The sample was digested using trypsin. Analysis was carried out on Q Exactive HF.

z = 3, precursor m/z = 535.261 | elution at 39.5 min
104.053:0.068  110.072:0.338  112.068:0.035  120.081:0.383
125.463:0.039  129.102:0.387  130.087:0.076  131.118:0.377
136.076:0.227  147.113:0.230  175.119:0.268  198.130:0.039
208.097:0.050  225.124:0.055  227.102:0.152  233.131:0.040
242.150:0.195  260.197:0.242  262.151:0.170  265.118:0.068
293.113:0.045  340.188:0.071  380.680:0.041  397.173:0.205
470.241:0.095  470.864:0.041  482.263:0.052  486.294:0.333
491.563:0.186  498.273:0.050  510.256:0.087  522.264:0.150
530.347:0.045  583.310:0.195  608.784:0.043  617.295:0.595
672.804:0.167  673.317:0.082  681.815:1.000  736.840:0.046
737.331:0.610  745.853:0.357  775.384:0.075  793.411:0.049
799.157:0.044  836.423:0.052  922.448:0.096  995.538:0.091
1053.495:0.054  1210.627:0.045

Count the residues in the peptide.
Peptide length = 12 residues.

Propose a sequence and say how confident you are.
LQEYMFNRPYSR
Estimated confidence: very strong, 99%

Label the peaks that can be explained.
- y1, 175.119
- y2, 262.151
- y4, 522.264
- y7++, 470.241
- y9++, 617.295
- y10++, 681.815
- b2, 242.150
- y6-NH3, 775.384
- y7-NH3, 922.448
- y8-NH3, 1053.495
- y9-NH3++, 608.784
- y10-H2O++, 672.804
- y11-H2O++, 736.840
- y11-NH3++, 737.331
- b2-NH3, 225.124
- internal EY-CO, 265.118
- internal EY, 293.113
- Imm-M, 104.053
- Imm-F, 120.081
- Imm-Y, 136.076